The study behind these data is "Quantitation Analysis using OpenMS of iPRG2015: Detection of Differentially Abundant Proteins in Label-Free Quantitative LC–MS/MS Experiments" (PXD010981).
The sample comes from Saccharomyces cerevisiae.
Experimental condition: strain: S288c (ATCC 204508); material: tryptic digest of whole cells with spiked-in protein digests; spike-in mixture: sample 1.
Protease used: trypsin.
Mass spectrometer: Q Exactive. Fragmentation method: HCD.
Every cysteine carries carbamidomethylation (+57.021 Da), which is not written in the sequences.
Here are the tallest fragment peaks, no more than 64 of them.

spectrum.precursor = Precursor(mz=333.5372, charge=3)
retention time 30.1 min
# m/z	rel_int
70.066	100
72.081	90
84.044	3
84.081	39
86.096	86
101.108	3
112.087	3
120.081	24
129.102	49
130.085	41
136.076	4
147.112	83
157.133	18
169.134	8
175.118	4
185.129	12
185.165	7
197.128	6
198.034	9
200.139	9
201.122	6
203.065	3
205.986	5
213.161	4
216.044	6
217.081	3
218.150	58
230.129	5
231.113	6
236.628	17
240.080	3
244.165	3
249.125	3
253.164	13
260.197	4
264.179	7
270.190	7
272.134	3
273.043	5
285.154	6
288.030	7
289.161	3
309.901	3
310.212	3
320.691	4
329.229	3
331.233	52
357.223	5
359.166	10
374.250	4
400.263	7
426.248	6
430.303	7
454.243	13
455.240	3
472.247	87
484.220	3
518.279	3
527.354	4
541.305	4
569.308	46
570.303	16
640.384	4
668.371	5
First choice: IRSDPVLAK
Confidence: high
Chemical formula: C44H79N13O13
Calculated monoisotopic mass: 997.5920 Da
Error: -2.3 ppm
Intensity explained: 86%
Backbone bonds with an ion: 7 of 8
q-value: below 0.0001
From protein: Mitochondrial import receptor subunit TOM70 (TOM70, P07213)
Protein positions: 594-602
Species: Saccharomyces cerevisiae
Neutral mass: 997.590 Da
Stretches of unproven order: I1-R2
Peak labels: 70.066 P immonium; 72.081 V immonium; 84.081 K-17 immonium; 86.096 L/I immonium; 101.108 K immonium; 112.087 R-17 immonium; 129.102 y1-18; 130.085 y1-17; 147.112 y1; 157.133 int(LA-28); 169.134 int(PV-28); 185.129 int(LA); 185.165 int(VL-28); 197.128 int(PV); 200.139 y2-18; 201.122 y2-17; 203.065 int(SD); 213.161 int(VL); 218.150 y2; 236.628 b4^2+; 253.164 b2-17; 264.179 y5^2+; 270.190 b2; 285.154 b5^2+; 310.212 int(PVL); 329.229 a3; 331.233 y3; 357.223 b3; 359.166 int(RSD); 430.303 y4; 454.243 b4-18; 472.247 b4; 527.354 y5; 541.305 a5; 569.308 b5; 668.371 b6